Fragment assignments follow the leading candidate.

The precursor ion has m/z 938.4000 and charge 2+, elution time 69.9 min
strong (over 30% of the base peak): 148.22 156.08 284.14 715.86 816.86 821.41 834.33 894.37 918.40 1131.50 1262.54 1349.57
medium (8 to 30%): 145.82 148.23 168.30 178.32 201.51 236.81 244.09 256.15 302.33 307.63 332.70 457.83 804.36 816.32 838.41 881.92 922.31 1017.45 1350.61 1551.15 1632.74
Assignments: 816.86 [y14++], 1349.57 [y12], 918.40 [y8], 1131.50 [y10], 1262.54 [y11], 284.14 [int(PW)], 156.08 [y1], 804.36 [y7], 244.09 [b2], 1017.45 [y9], 256.15 [int(PW-CO)]
Top candidate: ENPWSMNVNGEEFSVH
Probability correct: 99%
Close rivals: none close
Molecular formula: C81H114N22O28S | Calculated mass: 1874.7894 Da | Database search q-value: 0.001 | Measured neutral mass: 1874.785 Da | Termini: one end was not made by the enzyme | Order taken from the database: E1-N2, P3-W4, G10-V15

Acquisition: Species in the dataset: Yarrowia lipolytica and Rhodotorula toruloides. Recorded for this sample: strain: IFO0880; material: cells; method: label-free data-dependent acquisition, Orbitrap Fusion Lumos. Digest: trypsin. Note that fragmentation was by HCD.